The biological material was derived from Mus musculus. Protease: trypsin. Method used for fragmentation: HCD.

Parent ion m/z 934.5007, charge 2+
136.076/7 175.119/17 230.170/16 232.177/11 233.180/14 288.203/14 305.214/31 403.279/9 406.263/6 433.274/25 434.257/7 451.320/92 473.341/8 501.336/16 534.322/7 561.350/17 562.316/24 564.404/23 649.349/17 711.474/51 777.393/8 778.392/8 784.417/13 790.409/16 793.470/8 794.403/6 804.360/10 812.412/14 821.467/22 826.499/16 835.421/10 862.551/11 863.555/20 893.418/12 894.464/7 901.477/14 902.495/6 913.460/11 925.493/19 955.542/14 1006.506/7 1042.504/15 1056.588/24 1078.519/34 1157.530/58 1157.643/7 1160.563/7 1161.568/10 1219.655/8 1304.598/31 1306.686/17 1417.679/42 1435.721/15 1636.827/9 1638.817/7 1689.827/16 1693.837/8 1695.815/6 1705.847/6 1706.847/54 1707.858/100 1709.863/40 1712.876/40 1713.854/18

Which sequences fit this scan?
[TMTpro]-QESYTEDFIK[TMTpro] (confidence 99%)

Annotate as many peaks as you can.
451.320 [y1], 564.404 [y2], 711.474 [y3], 826.499 [y4], 955.542 [y5], 1056.588 [y6], 1219.655 [y7], 1306.686 [y8], 1435.721 [y9], 433.274 [b1], 562.316 [b2], 649.349 [b3], 812.412 [b4], 913.460 [b5], 1042.504 [b6], 1157.530 [b7], 1304.598 [b8], 1417.679 [b9], 794.403 [b4-H2O], 534.322 [a2], 784.417 [a4], 925.493 [prec-H2O++], 136.076 [immonium Y], 305.214 [intact tag]

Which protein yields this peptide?
Small ribosomal subunit protein uS9m (Mrps9, Q9D7N3), residues 66 to 75.

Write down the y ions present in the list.
y1, y2, y3, y4, y5, y6, y7, y8 and y9.

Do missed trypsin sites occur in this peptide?
Zero.

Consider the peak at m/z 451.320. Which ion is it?
Identity of m/z 451.320: y1 - the last residue (K), charge 1+.